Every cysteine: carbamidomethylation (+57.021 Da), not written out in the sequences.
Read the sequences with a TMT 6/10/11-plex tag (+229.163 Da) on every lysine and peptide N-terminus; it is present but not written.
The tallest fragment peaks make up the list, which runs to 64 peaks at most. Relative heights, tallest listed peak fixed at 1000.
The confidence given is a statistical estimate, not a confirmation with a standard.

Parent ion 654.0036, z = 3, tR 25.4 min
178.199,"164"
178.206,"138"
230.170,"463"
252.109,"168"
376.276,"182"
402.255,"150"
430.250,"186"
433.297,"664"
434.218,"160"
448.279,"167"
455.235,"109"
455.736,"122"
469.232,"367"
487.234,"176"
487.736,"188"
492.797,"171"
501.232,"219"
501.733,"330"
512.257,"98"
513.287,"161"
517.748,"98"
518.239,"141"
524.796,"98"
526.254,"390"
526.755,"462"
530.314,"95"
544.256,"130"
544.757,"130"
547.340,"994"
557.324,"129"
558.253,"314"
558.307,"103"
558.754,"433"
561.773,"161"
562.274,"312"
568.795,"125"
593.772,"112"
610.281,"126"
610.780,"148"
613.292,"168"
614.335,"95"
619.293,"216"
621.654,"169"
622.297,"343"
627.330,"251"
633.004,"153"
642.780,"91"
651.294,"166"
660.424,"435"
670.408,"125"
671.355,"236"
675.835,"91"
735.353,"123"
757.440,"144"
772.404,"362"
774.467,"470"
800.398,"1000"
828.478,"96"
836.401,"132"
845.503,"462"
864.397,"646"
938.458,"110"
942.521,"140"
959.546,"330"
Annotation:
b6-CH4SO 800.398
y3 547.340
y2 433.297
b6 864.397
y5 774.467
intact tag 230.170
y6 845.503
y4 660.424
b8²⁺ iso1 558.754
y7 959.546
b8²⁺ 558.253
b5-CH4SO 671.355
b7²⁺ 501.232
b2 430.250
y1 376.276
b3-CH4SO 513.287
a2 402.255
y5-NH3 757.440
y7-NH3 942.521
a6 836.401
b5 735.353
b9²⁺ 593.772
y6-NH3 828.478
y3-NH3 530.314
b4-CH4SO 614.335
Shortlist:
1. AEM[Oxidation]TGEHNANLNGK 99%
Molecular formula: C75[13C]8H136N22[15N]2O28S; Intensity explained: 54%; Cleavages seen: 10 of 13; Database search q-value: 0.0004; Protein: Apolipoprotein B-100 (Apob, E9Q414); Residues: 3009-3022; Order not shown by the fragments: A1-E2, M3-G5

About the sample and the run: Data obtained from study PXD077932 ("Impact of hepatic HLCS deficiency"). The sample was taken from Mus musculus. Sample conditions: run type: fraction series; material: liver; genotype: Hlcs floxed; time: 24 h fasted; tmt mix: eGFP-injected control and iCre-injected Hlcs liver knockout; fraction: 20. Proteins were cut into peptides with trypsin. Instrument used: Orbitrap Fusion Lumos. Fragmentation used: HCD.